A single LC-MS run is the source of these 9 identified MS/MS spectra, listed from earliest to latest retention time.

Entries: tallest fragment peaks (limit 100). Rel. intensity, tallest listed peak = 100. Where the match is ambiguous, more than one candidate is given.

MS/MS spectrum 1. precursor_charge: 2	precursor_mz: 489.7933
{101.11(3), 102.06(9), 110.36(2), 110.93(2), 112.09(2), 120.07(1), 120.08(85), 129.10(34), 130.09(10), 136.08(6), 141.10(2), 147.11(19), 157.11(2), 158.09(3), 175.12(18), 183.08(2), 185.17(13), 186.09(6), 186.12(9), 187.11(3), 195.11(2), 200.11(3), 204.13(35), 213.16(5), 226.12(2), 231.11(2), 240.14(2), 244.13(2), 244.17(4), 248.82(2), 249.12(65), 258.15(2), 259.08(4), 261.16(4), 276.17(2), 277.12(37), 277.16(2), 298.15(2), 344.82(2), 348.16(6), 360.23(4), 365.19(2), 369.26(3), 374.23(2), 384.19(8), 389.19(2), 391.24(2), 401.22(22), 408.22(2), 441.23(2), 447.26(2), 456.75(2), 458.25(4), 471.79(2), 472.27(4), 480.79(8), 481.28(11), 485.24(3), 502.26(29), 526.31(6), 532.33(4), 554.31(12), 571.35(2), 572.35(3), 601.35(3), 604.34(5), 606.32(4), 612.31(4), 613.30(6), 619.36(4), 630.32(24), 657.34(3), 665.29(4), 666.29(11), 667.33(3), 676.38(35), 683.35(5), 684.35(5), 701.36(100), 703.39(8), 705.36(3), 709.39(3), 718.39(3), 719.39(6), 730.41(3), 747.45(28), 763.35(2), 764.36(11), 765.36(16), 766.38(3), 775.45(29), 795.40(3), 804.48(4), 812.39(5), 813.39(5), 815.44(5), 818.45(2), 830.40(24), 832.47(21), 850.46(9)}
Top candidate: RIVYSGVGK
Probability correct: 0.99
Monoisotopic mass: 977.5658 Da; Precursor error: +6.4 ppm; From protein: Diaminopimelate decarboxylase (lysA-1, Q72BI9); Species: Nitratidesulfovibrio vulgaris; Order not shown by the fragments: R1-I2
Matched peaks:
  147.11 y1
  204.13 y2
  360.23 y4
  447.26 y5
  709.39 y7
  369.26 b3
  532.33 b4
  619.36 b5
  676.38 b6
  775.45 b7
  832.47 b8
  129.10 y1-H2O
  130.09 y1-NH3
  186.12 y2-H2O
  187.11 y2-NH3
  601.35 b5-H2O
  815.44 b8-NH3
  747.45 a7
  480.79 parent-H2O++
  481.28 parent-NH3++
  226.12 SGV-H2O internal
  244.13 SGV internal
  101.11 K immonium
  112.09 R-NH3 immonium
  136.08 Y immonium
Apparently also in the isolation window: FEAQTPER, 2+, precursor 489.24. Ions: y1 175.12, b2 277.12, b3 348.16, y3 401.22, y4 502.26, y5 630.32, y6 701.36, y7 830.40

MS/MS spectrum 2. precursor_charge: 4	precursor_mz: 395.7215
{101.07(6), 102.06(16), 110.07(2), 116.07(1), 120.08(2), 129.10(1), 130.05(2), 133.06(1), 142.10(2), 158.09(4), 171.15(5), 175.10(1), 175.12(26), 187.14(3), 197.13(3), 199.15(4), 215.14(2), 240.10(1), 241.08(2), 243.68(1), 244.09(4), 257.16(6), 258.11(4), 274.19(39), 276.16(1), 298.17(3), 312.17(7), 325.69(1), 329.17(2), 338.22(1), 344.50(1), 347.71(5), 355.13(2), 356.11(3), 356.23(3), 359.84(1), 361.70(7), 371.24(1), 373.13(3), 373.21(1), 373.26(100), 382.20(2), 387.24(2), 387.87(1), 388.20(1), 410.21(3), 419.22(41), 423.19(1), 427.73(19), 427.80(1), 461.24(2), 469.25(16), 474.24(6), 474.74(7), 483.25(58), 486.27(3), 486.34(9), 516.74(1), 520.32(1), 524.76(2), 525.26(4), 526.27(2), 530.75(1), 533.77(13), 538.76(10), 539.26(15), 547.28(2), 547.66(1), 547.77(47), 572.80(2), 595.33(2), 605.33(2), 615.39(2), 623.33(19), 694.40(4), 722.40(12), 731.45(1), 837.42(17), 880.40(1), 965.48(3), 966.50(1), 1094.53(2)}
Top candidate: TLRDHVDQEIVVR
Probability correct: 0.99
Monoisotopic mass: 1578.8478 Da; Precursor error: +5.7 ppm; From protein: Nitrogen fixation protein NifU (DVU_0665, Q72EB3); Species: Nitratidesulfovibrio vulgaris; Order not shown by the fragments: T1-L2
Matched peaks:
  175.12 y1
  274.19 y2
  373.26 y3
  486.34 y4
  243.68 y4++
  615.39 y5
  215.14 b2
  371.24 b3
  486.27 b4
  623.33 b5
  312.17 b5++
  722.40 b6
  361.70 b6++
  837.42 b7
  419.22 b7++
  965.48 b8
  483.25 b8++
  1094.53 b9
  547.77 b9++
  158.09 y1-NH3
  257.16 y2-NH3
  356.23 y3-NH3
  197.13 b2-H2O
  410.21 b7-H2O++
  474.24 b8-H2O++
  474.74 b8-NH3++
  538.76 b9-H2O++
  539.26 b9-NH3++
  187.14 a2
  595.33 a5
  694.40 a6
  171.15 VV-CO internal
  199.15 VV internal
  240.10 QE-H2O internal
  244.09 DQ internal
  258.11 QE internal
  355.13 DQE-H2O internal
  373.13 DQE internal
  101.07 Q immonium
  102.06 E immonium
  110.07 H immonium

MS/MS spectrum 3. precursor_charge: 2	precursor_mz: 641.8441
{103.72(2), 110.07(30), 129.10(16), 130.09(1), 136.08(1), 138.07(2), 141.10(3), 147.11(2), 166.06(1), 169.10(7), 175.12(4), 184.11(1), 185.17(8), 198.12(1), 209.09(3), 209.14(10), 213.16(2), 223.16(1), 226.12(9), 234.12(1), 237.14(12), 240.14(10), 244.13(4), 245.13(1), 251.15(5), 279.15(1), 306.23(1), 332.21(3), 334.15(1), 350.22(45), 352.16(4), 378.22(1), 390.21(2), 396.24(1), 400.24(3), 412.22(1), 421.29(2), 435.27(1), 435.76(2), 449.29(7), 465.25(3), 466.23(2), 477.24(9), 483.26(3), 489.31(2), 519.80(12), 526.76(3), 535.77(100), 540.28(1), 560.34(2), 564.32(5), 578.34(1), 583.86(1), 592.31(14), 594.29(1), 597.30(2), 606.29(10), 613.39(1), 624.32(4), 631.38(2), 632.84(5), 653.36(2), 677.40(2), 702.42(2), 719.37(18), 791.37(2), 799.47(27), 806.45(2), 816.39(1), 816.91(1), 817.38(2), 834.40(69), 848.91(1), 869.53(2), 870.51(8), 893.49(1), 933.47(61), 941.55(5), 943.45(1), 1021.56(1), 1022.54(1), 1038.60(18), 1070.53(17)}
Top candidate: VLHVDLESGASR
Probability correct: 0.99
Monoisotopic mass: 1281.6677 Da; Precursor error: +4.6 ppm; From protein: Aldehyde:ferredoxin oxidoreductase, tungsten-containing, putative (DVU_0687, Q72E91); Species: Nitratidesulfovibrio vulgaris; Order not shown by the fragments: G9-S11
Matched peaks:
  175.12 y1
  390.21 y4
  477.24 y5
  606.29 y6
  719.37 y7
  834.40 y8
  933.47 y9
  1070.53 y10
  535.77 y10++
  592.31 y11++
  213.16 b2
  350.22 b3
  449.29 b4
  564.32 b5
  677.40 b6
  245.13 y2-NH3
  816.39 y8-H2O
  526.76 y10-H2O++
  332.21 b3-H2O
  185.17 a2
  421.29 a4
  632.84 parent-H2O++
  209.14 HV-CO internal
  223.16 LH-CO internal
  237.14 HV internal
  251.15 LH internal
  352.16 HVD internal
  465.25 LHVD internal
  110.07 H immonium

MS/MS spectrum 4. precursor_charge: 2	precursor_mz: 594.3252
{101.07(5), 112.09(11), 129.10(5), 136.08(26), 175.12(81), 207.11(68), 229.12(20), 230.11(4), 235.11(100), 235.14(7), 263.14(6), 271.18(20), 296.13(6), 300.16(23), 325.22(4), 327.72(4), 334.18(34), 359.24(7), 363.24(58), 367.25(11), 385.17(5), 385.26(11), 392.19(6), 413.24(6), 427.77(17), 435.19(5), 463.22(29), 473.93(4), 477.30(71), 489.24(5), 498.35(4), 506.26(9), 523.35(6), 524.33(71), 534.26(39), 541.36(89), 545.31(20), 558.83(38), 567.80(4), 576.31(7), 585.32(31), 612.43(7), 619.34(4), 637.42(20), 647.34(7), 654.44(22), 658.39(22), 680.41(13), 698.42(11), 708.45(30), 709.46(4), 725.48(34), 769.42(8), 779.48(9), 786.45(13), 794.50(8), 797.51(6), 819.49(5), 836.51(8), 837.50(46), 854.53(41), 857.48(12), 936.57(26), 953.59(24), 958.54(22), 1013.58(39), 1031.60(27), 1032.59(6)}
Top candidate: QTTAQIADAIR
Probability correct: 0.99
Monoisotopic mass: 1186.6306 Da; Precursor error: +4.4 ppm; From protein: Radical SAM/B12 binding domain protein (DVU_3019, Q726T7); Species: Nitratidesulfovibrio vulgaris; Order not shown by the fragments: Q1-T2, A7-D8, A9-I10
Matched peaks:
  175.12 y1
  359.24 y3
  545.31 y5
  658.39 y6
  786.45 y7
  857.48 y8
  958.54 y9
  230.11 b2
  769.42 y7-NH3
  385.17 b4-NH3
  101.07 a1
  585.32 parent-H2O++
  112.09 R-NH3 immonium
Apparently also in the isolation window: AYVEAIPLRR, 2+, precursor 594.35. Ions: b2 235.11, b3 334.18, b4 463.22, b5 534.26, y4 541.36, b6 647.34, y5 654.44, y6 725.48, y7 854.53, y8 953.59, b9 1013.58

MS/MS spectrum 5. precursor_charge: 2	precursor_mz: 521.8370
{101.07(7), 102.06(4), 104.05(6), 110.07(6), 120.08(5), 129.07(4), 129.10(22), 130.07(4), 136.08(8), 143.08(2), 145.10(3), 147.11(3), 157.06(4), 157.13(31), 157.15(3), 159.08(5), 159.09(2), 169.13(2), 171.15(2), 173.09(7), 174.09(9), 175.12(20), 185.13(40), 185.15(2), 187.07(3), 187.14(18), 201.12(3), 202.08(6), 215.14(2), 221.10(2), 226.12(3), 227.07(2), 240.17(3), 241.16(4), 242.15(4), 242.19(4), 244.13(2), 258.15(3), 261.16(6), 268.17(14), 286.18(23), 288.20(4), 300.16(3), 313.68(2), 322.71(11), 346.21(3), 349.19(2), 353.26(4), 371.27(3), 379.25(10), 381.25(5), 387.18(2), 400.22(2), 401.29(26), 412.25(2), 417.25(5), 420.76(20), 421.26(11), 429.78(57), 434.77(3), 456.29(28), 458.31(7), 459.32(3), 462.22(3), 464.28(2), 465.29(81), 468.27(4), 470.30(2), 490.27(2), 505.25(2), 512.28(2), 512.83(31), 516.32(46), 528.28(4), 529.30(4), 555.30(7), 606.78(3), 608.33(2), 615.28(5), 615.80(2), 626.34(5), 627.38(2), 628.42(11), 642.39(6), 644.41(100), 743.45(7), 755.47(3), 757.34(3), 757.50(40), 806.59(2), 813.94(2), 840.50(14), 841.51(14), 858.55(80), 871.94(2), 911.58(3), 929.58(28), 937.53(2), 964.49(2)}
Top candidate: IATIKDLIR
Probability correct: 0.99
Monoisotopic mass: 1041.6546 Da; Precursor error: +4.6 ppm; From protein: Riboflavin biosynthesis protein RibBA (ribAB, Q72CT4); Species: Nitratidesulfovibrio vulgaris; Order not shown by the fragments: none
Matched peaks:
  175.12 y1
  288.20 y2
  401.29 y3
  516.32 y4
  644.41 y5
  322.71 y5++
  757.50 y6
  379.25 y6++
  858.55 y7
  429.78 y7++
  929.58 y8
  465.29 y8++
  185.13 b2
  286.18 b3
  642.39 b6
  755.47 b7
  841.51 y7-NH3
  911.58 y8-H2O
  456.29 y8-H2O++
  268.17 b3-H2O
  381.25 b4-H2O
  157.13 a2
  512.83 parent-H2O++
  145.10 AT-CO internal
  173.09 AT internal
  187.14 TI-CO internal
  215.14 TI internal
  242.19 IK internal
  244.13 KD internal
  470.30 IKDL internal

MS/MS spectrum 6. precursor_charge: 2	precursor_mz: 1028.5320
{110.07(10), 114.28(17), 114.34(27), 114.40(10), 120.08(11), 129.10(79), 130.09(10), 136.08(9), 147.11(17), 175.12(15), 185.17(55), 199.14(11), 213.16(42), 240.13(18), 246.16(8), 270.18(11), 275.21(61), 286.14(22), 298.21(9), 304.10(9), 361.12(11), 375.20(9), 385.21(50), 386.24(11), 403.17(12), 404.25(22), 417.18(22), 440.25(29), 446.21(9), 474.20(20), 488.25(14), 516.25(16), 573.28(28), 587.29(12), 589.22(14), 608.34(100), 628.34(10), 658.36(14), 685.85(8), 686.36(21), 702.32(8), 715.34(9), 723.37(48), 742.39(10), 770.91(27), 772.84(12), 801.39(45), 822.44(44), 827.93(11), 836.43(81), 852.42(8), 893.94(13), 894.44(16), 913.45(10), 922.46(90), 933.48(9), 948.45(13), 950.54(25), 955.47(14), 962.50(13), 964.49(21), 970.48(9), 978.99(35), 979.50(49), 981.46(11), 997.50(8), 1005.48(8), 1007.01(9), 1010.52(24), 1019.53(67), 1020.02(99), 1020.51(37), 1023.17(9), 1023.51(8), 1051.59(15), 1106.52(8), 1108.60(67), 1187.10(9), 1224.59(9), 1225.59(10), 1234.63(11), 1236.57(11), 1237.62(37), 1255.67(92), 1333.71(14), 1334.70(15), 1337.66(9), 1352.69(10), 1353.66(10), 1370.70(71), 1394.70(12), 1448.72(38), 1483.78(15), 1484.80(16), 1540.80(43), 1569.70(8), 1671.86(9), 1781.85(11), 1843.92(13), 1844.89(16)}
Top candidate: VLGDMGLDFGTKVDGFEKK
Probability correct: 0.99
Monoisotopic mass: 2055.0347 Da; Precursor error: +7.2 ppm; From protein: DNA-directed RNA polymerase subunit alpha (rpoA, Q72CF4); Species: Nitratidesulfovibrio vulgaris; Order not shown by the fragments: G15-F16
Matched peaks:
  147.11 y1
  275.21 y2
  404.25 y3
  608.34 y5
  723.37 y6
  822.44 y7
  950.54 y8
  1051.59 y9
  1108.60 y10
  1255.67 y11
  628.34 y11++
  1370.70 y12
  685.85 y12++
  1483.78 y13
  742.39 y13++
  1540.80 y14
  770.91 y14++
  1671.86 y15
  836.43 y15++
  893.94 y16++
  1843.92 y17
  922.46 y17++
  978.99 y18++
  213.16 b2
  270.18 b3
  385.21 b4
  516.25 b5
  573.28 b6
  686.36 b7
  801.39 b8
  948.45 b9
  1005.48 b10
  1106.52 b11
  1234.63 b12
  1448.72 b14
  1781.85 b17
  955.47 b18++
  129.10 y1-H2O
  130.09 y1-NH3
  1352.69 y12-H2O
  1353.66 y12-NH3
  827.93 y15-NH3++
  913.45 y17-H2O++
  970.48 y18-NH3++
  185.17 a2
  1019.53 parent-H2O++
  1020.02 parent-NH3++
  286.14 LGD internal
  304.10 GDM internal
  361.12 GDMG internal
  417.18 LGDM internal
  120.08 F immonium
  894.44 y16++ isotope
  979.50 y18++ isotope

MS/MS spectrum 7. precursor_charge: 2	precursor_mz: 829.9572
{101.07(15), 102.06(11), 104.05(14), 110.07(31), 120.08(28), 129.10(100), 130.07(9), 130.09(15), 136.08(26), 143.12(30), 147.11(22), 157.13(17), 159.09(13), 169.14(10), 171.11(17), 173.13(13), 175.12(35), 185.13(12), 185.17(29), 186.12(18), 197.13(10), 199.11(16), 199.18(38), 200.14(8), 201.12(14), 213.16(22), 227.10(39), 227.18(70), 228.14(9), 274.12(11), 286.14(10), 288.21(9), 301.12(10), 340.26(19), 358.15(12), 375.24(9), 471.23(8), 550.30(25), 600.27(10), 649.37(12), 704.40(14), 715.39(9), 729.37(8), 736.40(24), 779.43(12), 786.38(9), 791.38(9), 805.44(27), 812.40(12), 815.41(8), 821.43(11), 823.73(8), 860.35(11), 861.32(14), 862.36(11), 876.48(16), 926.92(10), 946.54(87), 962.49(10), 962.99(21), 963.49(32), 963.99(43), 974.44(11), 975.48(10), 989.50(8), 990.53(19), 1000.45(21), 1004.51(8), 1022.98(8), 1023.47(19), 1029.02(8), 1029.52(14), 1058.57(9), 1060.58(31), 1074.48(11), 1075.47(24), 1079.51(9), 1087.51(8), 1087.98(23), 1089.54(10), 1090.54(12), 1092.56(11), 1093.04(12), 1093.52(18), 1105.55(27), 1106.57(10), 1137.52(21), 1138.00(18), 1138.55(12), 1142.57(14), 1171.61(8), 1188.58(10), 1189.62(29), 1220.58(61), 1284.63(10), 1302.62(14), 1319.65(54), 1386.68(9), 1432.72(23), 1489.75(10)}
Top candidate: ILIVDDNATSLESLR
Probability correct: 0.99
Monoisotopic mass: 1657.8887 Da; Precursor error: +6.7 ppm; From protein: Sigma-54 dependent transcriptional regulator/response regulator (DVU_0679, Q72E99); Species: Nitratidesulfovibrio vulgaris; Order not shown by the fragments: S10-E12
Matched peaks:
  175.12 y1
  288.21 y2
  375.24 y3
  704.40 y6
  805.44 y7
  876.48 y8
  990.53 y9
  1105.55 y10
  1220.58 y11
  1319.65 y12
  1432.72 y13
  227.18 b2
  340.26 b3
  1302.62 y12-NH3
  199.18 a2
  301.12 DNA internal
  102.06 E immonium

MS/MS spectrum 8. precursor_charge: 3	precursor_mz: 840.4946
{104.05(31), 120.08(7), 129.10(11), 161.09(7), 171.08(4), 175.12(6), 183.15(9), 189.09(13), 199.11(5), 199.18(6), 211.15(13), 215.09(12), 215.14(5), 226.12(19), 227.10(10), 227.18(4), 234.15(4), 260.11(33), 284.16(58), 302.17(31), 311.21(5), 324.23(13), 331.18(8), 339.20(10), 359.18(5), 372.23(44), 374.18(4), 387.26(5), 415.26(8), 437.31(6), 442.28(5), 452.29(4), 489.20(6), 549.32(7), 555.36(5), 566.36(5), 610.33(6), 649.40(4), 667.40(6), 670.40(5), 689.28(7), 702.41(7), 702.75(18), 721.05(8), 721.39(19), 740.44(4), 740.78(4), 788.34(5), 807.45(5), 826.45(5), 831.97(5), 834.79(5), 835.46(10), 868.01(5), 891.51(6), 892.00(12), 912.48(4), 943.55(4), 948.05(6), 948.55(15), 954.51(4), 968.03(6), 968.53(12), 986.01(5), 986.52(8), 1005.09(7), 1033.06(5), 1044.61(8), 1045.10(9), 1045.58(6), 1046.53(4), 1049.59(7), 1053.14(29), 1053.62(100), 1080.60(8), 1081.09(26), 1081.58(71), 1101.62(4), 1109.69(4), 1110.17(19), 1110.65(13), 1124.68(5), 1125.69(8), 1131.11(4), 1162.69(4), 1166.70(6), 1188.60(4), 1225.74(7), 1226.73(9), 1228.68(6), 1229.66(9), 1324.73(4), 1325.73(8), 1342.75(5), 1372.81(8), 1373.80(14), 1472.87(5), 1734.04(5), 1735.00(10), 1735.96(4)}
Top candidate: TSILPLLLETLYINKHNALPQK
Probability correct: 0.99
Monoisotopic mass: 2518.4523 Da; Precursor error: +3.8 ppm; From protein: Phenylalanine--tRNA ligase beta subunit (pheT, Q6LXU2); Species: Methanococcus maripaludis; Order not shown by the fragments: T1-S2, P5-L6, L8-L11, N14-K15, N17-L19, P20-K22
Matched peaks:
  372.23 y3
  670.40 y6
  807.45 y7
  1049.59 y9
  1162.69 y10
  1325.73 y11
  891.51 y15++
  948.05 y16++
  189.09 b2
  302.17 b3
  415.26 b4
  129.10 y1-H2O
  826.45 y14-NH3++
  1044.61 y18-NH3++
  171.08 b2-H2O
  284.16 b3-H2O
  161.09 a2
  387.26 a4
  324.23 ILP internal
  339.20 LPQ internal
  437.31 ILPL internal
  566.36 PLLLE internal
  667.40 PLLLET internal
  892.00 y15++ isotope
Apparently also in the isolation window: GAMVPEFDEAVFTGEVGKVLGPIR, 3+, precursor 840.11. Ions: y1 175.12, b3 260.11, b4 359.18, y4 442.28, y5 555.36, y11 1124.68, y12 1225.74, y13 1372.81

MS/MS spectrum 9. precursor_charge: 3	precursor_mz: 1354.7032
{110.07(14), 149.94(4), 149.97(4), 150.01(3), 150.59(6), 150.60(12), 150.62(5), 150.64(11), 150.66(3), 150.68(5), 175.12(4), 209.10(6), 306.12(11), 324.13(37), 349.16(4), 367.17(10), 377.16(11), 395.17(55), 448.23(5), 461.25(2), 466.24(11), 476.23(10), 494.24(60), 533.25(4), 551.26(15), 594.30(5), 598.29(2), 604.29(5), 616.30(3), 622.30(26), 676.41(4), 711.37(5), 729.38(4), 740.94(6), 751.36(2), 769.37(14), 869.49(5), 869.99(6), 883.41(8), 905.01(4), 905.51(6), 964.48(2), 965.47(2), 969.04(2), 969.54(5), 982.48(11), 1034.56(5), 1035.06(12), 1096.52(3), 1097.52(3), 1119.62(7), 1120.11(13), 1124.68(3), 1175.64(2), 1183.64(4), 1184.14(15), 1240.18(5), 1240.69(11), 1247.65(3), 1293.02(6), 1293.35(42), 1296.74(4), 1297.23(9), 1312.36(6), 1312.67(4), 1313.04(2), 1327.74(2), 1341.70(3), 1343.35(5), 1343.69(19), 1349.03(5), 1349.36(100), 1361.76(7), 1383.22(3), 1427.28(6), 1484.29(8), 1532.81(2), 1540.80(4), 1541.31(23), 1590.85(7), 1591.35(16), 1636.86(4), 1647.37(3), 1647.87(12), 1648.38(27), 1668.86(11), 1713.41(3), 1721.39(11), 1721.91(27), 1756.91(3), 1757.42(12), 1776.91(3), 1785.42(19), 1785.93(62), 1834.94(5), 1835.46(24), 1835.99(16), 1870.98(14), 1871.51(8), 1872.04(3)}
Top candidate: EGHAVGAFNVNNMEIIQGIMQAGAEERAPLILQVSAGAR
Probability correct: 0.99
Monoisotopic mass: 4061.0575 Da; Precursor error: +7.4 ppm; From protein: fructose-bisphosphate aldolase (fba, Q72A54); Species: Nitratidesulfovibrio vulgaris; Order not shown by the fragments: E1-H3, N12-I15, Q17-I19, G23-E25, R27-A28, P29-V34, S35-A38
Matched peaks:
  175.12 y1
  461.25 y5
  1124.68 y11
  676.41 y13++
  740.94 y14++
  869.49 y17++
  905.01 y18++
  969.04 y19++
  1034.56 y20++
  1183.64 y23++
  1240.18 y24++
  1540.80 y29++
  1647.37 y31++
  324.13 b3
  395.17 b4
  494.24 b5
  551.26 b6
  622.30 b7
  769.37 b8
  883.41 b9
  982.48 b10
  1096.52 b11
  306.12 b3-H2O
  377.16 b4-H2O
  476.23 b5-H2O
  533.25 b6-H2O
  604.29 b7-H2O
  751.36 b8-H2O
  964.48 b10-H2O
  367.17 a4
  466.24 a5
  594.30 a7
  1349.03 parent-NH3+++
  110.07 H immonium
  869.99 y17++ isotope
  969.54 y19++ isotope
  1035.06 y20++ isotope
  1097.52 b11 isotope
  1240.69 y24++ isotope

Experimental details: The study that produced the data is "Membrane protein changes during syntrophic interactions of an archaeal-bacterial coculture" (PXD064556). Organisms in this study: Nitratidesulfovibrio vulgaris str. Hildenborough and Methanococcus maripaludis S2. Sample conditions: material: whole cells; medium: CCMA medium, anaerobic, 37 °C; time: stationary phase. Proteins were digested with trypsin. Recorded with HCD fragmentation (instrument: Orbitrap Exploris 480).